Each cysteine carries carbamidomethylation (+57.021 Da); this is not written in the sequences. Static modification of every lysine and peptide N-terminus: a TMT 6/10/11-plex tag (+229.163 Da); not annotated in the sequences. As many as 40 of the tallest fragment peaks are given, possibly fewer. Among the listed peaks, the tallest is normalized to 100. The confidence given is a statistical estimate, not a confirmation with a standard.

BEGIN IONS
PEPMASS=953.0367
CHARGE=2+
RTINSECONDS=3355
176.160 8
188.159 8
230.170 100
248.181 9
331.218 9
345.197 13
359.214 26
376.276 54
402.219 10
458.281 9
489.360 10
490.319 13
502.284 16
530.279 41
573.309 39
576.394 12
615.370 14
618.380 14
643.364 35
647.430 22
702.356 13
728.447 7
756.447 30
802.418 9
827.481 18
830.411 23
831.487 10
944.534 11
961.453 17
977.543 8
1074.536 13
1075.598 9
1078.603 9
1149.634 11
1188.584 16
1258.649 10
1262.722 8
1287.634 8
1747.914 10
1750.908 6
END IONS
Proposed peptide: DGQLIATGSADASIK (confidence 99%)
Modifications: only the fixed ones
Theoretical neutral mass: 1904.0621 Da
Mass error: -1.7 ppm
Share of listed intensity explained: 62%
Backbone bonds with an ion: 11 of 14
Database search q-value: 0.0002
Neutral mass: 1904.059 Da
Order not shown by the fragments: G8-D11
Fragment assignments:
- intact tag, 230.170
- b1, 345.197
- y1, 376.276
- b2, 402.219
- y2, 489.360
- a3, 502.284
- b3, 530.279
- y3, 576.394
- a4, 615.370
- b4, 643.364
- y4, 647.430
- a5, 728.447
- b5, 756.447
- b6, 827.481
- parent-NH3(2+), 944.534
- y8, 977.543
- y9, 1078.603
- y10, 1149.634
- b11, 1258.649
- y11, 1262.722
Looks chimeric with: EVDEQMLNVQNK/2 at m/z 953.01, with b2 458.281, y2 490.319, b3 573.309, y3 618.380, b4 702.356, b5 830.411, y5 831.487, b6 961.453, b7 1074.536, b8 1188.584

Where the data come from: Organisms in this study: Homo sapiens and Mus musculus. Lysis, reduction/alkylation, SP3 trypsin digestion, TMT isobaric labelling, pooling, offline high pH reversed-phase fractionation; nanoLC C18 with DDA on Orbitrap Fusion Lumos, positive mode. Sample conditions: method: TMT isobaric labelling, high pH reversed-phase fractionation, nanoLC-MS/MS DDA; fraction: fraction 10. Enzyme used for proteolysis: trypsin. Fragmentation mode: HCD.